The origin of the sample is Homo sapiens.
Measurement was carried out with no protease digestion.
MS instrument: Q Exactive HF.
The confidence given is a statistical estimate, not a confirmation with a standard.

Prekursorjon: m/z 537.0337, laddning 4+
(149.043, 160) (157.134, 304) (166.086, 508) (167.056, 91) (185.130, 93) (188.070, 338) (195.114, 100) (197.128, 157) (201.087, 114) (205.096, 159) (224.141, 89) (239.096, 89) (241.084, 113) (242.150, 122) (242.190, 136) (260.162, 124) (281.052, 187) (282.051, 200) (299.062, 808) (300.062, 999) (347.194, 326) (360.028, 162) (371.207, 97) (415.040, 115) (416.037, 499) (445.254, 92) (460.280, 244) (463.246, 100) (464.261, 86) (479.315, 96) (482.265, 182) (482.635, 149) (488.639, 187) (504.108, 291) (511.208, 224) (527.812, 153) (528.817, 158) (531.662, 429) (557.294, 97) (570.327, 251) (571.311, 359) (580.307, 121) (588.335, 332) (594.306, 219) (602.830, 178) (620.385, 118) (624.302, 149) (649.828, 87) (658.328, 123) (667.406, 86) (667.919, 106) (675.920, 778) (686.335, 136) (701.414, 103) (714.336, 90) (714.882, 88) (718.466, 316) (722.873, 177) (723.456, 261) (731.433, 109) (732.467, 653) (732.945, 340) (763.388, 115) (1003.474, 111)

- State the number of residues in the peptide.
  Residue count: 18.

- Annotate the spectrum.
  157.134 a(2)
185.130 b(2)
201.087 y(2)-H2O
347.194 y(3)
460.280 y(4)
557.294 b(5)
570.327 y(5)-H2O
571.311 y(5)-NH3
588.335 y(5)
594.306 b(10) 2+
649.828 b(11)-NH3 2+
658.328 b(11) 2+
686.335 b(6)
701.414 y(6)
714.336 b(12)-NH3 2+

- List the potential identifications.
  ALKDEEKMELQEIQLKEA (high, 99%)